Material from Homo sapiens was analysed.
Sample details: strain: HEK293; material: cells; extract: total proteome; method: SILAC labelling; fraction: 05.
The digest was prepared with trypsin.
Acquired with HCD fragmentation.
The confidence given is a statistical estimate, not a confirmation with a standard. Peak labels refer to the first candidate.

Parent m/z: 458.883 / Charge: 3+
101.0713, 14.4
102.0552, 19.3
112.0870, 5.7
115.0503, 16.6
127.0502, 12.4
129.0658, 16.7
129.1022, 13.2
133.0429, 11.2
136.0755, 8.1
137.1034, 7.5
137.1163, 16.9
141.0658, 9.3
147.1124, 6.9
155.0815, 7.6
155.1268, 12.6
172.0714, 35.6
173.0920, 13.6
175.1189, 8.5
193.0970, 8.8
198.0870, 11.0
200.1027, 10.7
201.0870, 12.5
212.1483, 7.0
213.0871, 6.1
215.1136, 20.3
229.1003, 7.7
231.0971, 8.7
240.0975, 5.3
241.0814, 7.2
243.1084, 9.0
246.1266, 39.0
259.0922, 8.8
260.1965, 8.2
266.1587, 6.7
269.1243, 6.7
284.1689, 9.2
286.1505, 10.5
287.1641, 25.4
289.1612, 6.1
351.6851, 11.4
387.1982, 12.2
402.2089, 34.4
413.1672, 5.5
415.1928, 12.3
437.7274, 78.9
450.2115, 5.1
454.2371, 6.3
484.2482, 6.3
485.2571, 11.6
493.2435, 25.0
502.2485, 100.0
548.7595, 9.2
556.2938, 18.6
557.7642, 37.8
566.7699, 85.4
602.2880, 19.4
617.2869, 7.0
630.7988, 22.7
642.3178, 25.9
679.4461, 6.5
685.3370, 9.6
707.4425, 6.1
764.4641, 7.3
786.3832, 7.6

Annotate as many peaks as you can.
175.1189: y1
289.1612: y3
287.1641: y6(2+)
351.6851: y7(2+)
402.2089: y8(2+)
437.7274: y9(2+)
502.2485: y10(2+)
566.7699: y11(2+)
602.2880: y12(2+)
630.7988: y13(2+)
115.0503: b2
172.0714: b3
243.1084: b4
215.1136: y2-17
485.2571: y5-17
556.2938: y6-17
685.3370: y7-17
786.3832: y8-17
493.2435: y10-18(2+)
557.7642: y11-18(2+)
101.0713: int(GA-28)
129.0658: int(GA)
155.0815: int(AT-18)
173.0920: int(AT)
201.0870: int(AE)
213.0871: int(TE-18)
231.0971: int(TE)
241.0814: int(EE-18)
259.0922: int(EE)
102.0552: immonium E
112.0870: immonium R-17

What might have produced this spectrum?
GGGAEEATEAGRGGR
Assignment confidence: 99%

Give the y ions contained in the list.
y1, y3, y6, y7, y8, y9, y10, y11, y12 and y13.

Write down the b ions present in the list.
b2, b3 and b4.